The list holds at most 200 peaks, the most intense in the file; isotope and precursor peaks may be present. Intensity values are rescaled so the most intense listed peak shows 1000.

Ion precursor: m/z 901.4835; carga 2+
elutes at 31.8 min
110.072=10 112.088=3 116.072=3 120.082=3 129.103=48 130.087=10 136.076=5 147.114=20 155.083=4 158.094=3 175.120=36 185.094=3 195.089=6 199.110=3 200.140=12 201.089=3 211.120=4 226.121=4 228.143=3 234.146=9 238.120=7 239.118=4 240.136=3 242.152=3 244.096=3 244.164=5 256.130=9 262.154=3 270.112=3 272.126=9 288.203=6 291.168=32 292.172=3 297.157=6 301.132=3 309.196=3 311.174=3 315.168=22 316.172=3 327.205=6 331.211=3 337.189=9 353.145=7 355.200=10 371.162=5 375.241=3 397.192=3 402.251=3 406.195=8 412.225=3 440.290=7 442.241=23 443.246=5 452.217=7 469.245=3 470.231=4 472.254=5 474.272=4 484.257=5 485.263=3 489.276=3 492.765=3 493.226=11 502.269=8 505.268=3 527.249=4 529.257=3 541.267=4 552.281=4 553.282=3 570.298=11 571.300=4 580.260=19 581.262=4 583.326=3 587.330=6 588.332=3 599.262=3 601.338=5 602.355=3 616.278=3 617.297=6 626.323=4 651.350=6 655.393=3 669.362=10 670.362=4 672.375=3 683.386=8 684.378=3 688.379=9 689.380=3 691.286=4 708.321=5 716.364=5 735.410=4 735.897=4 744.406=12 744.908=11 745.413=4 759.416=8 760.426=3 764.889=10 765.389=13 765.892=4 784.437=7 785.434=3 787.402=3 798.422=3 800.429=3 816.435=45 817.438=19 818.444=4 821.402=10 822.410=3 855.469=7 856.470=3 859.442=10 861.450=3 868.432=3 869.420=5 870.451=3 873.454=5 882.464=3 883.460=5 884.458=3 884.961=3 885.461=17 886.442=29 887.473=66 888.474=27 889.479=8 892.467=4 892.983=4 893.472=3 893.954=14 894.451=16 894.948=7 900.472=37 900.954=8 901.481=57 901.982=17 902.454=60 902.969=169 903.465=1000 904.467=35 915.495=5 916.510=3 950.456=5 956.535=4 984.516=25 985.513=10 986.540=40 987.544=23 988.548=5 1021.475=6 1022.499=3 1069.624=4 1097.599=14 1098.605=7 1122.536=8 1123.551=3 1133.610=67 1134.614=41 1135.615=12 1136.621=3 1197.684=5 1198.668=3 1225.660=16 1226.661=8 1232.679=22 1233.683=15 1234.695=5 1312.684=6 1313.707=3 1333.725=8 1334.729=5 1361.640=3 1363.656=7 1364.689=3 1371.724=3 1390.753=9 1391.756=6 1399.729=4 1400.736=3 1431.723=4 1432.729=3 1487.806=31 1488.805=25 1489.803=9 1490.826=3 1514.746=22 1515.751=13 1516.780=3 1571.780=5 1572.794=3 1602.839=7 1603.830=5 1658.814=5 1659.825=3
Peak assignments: 175.120 [y1 +R] | 331.211 [y3 +GV] | 402.251 [y4 +A] | 587.330 [y6 +GQ] | 688.379 [y7 +T] | 759.416 [y8 +A] | 887.473 [y10 +AG] | 1133.610 [y12 +FV] | 1232.679 [y13 +V] | 1333.725 [y14 +T] | 1390.753 [y15 +G] | 1487.806 [y16 +P] | 744.406 [y16++] | 1602.839 [y17 +D] | 200.140 [b2 +AK] | 315.168 [b3 +D] | 412.225 [b4 +P] | 469.245 [b5 +G] | 669.362 [b7 +TV] | 816.435 [b8 +F] | 915.495 [b9 +V] | 986.540 [b10 +A] | 764.889 [b17++] | 158.094 [y1-NH3] | 870.451 [y10-NH3] | 735.897 [y16-NH3++] | 297.157 [b3-H2O] | 452.217 [b5-NH3] | 552.281 [b6-H2O] | 651.350 [b7-H2O] | 798.422 [b8-H2O] | 901.481 [parent++] | 238.120 [int(PGT-H2O)] | 256.130 [int(PGT)] | 270.112 [int(DPG)] | 355.200 [int(PGTV)] | 502.269 [int(PGTVF)] | 601.338 [int(PGTVFV)] | 112.088 [immonium R-NH3] | 120.082 [immonium F] | 316.172 [b3 13C] | 588.332 [y6 13C] | 670.362 [b7 13C] | 689.380 [y7 13C] | 744.908 [y16++ 13C] | 745.413 [y16++ 13C2] | 760.426 [y8 13C] | 765.389 [b17++ 13C] | 765.892 [b17++ 13C2] | 817.438 [b8 13C] | 818.444 [b8 13C2] | 888.474 [y10 13C] | 889.479 [y10 13C2] | 901.982 [parent++ 13C] | 987.544 [b10 13C] | 988.548 [b10 13C2] | 1134.614 [y12 13C] | 1135.615 [y12 13C2] | 1136.621 [y12 13C3] | 1233.683 [y13 13C] | 1234.695 [y13 13C2] | 1334.729 [y14 13C] | 1391.756 [y15 13C] | 1488.805 [y16 13C] | 1489.803 [y16 13C2] | 1603.830 [y17 13C]
Sequence: AKDPGTVFVAGATGQAGVR (0.99)
Precursor error: +2.3 ppm | Bonds covered: 16 of 18 | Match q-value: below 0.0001 | Measured neutral mass: 1800.952 Da | Order not shown by the fragments: A1-K2, G14-Q15

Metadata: Cleavage enzyme: trypsin. Method used for fragmentation: HCD.